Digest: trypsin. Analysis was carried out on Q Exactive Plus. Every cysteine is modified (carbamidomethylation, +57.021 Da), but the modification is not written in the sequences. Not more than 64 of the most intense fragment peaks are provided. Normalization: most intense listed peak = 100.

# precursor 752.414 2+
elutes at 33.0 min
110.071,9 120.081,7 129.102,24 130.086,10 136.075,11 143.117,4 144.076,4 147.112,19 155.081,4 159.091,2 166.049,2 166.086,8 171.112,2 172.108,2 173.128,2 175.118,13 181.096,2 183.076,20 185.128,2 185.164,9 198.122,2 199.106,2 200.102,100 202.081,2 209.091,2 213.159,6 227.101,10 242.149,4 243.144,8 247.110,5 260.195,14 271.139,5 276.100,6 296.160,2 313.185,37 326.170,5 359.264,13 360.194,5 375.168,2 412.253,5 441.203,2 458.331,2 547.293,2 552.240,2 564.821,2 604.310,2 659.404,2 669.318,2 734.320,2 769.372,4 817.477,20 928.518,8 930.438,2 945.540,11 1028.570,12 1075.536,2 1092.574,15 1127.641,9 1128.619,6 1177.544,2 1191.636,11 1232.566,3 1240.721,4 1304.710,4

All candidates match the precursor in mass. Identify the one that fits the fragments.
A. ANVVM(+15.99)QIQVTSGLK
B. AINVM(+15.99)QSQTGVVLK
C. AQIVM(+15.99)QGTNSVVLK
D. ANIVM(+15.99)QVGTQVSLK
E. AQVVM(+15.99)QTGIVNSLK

Which one? C, AQIVM(+15.99)QGTNSVVLK. Looking at matched b and y ions, we get 2 for A, 5 for B, 13 for C, 2 for D and 4 for E.

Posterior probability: 99%
Peak annotations: 147.112 y1+, 260.195 y2+, 359.264 y3+, 458.331 y4+, 659.404 y6+, 817.477 y8+, 945.540 y9+, 1092.574 y10+, 1191.636 y11+, 1304.710 y12+, 200.102 b2+, 313.185 b3+, 412.253 b4+, 129.102 y1-H2O+, 130.086 y1-NH3+, 1028.570 y10-CH4SO+, 1075.536 y10-NH3+, 1127.641 y11-CH4SO+, 1240.721 y12-CH4SO+, 183.076 b2-NH3+, 296.160 b3-NH3+, 172.108 a2+, 185.164 int. IV-CO, 202.081 int. NS, 213.159 int. IV, 242.149 int. QI, 247.110 int. VM(+15.99), 276.100 int. M(+15.99)Q, 360.194 int. IVM(+15.99), 375.168 int. VM(+15.99)Q